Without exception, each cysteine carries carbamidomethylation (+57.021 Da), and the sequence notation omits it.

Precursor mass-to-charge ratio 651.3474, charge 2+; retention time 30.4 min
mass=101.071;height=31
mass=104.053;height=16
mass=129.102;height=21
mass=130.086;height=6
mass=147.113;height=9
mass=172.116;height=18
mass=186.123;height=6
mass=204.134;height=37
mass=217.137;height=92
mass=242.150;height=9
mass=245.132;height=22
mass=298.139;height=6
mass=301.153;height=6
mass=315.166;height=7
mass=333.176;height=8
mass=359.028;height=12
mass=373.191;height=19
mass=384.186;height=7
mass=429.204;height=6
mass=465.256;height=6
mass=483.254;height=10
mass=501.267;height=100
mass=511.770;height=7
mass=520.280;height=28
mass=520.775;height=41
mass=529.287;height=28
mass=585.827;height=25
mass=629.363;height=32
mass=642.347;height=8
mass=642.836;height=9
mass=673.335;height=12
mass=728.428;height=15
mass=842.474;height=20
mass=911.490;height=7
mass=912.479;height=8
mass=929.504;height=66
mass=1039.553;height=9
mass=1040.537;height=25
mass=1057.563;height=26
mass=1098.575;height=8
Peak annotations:
- 101.071: Q immonium
- 104.053: M immonium
- 129.102: y1-H2O
- 130.086: y1-NH3
- 147.113: y1
- 186.123: y2-H2O
- 204.134: y2
- 217.137: a2
- 242.150: int. LQ
- 245.132: b2
- 298.139: int. PAE
- 301.153: int. SNV
- 315.166: y3-H2O
- 333.176: y3
- 373.191: b3
- 465.256: y9++
- 483.254: y5-H2O
- 501.267: y5
- 520.280: y10-H2O++
- 520.775: y10-NH3++
- 529.287: y10++
- 585.827: y11++
- 629.363: y6
- 642.347: p-H2O++
- 642.836: p-NH3++
- 673.335: b6
- 728.428: y7
- 842.474: y8
- 911.490: y9-H2O
- 912.479: y9-NH3
- 929.504: y9
- 1039.553: y10-H2O
- 1040.537: y10-NH3
- 1057.563: y10
Ranked matches:
* MLQSNVKPAEGK: high, 99%
Mods: none
Chemical formula: C55H96N16O18S
Theoretical neutral mass: 1300.6809 Da
Error: -0.5 ppm
Bond coverage: 10 of 11
From protein: Putative Myo-inositol-1-phosphate synthase (PBR_0468, D8DUI8)
Position in protein: 1-12
Species: Segatella baroniae
Order not shown by the fragments: P8-A9

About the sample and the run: Derived from Segatella baroniae B14. Sample details: strain: B14; material: cells; medium: M2-B. Enzyme: trypsin. Acquisition: HCD on Q Exactive HF.